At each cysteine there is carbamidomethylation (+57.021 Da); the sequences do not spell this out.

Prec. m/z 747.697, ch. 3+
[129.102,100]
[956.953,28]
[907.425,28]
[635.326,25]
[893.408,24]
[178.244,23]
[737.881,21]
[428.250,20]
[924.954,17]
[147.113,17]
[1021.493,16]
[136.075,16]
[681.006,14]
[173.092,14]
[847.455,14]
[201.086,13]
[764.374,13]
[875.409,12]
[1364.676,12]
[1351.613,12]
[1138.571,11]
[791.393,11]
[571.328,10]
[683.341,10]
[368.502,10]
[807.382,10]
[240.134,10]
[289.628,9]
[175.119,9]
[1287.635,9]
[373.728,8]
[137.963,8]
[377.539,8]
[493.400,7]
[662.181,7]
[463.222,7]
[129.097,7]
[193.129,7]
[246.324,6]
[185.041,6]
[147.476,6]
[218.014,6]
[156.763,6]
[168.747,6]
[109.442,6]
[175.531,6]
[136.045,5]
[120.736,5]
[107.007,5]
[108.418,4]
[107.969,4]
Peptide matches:
1. AEKVEAYVDNTKEEPM(ox)MLK [low, 55%]
2. AEKVEAYVDNTKEEPMM(ox)LK [low, 45%]
Precursor neutral mass: 2240.069 Da
Assignments (top candidate):
147.113 y1
635.326 y5
764.374 y6
893.408 y7
1021.493 y8
1351.613 y11
807.382 y13^2+
907.425 y15^2+
956.953 y16^2+
681.006 y17^3+
201.086 b2
428.250 b4
791.393 b7
129.102 y1-18
571.328 y5-64
875.409 y7-18
924.954 y16-64^2+
173.092 a2
136.075 imm. Y

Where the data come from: The sample comes from Prevotella intermedia ATCC 25611 = DSM 20706. Experimental condition: strain: ATCC 25611. Protease used: trypsin. Instrument for these spectra: Orbitrap Fusion Lumos.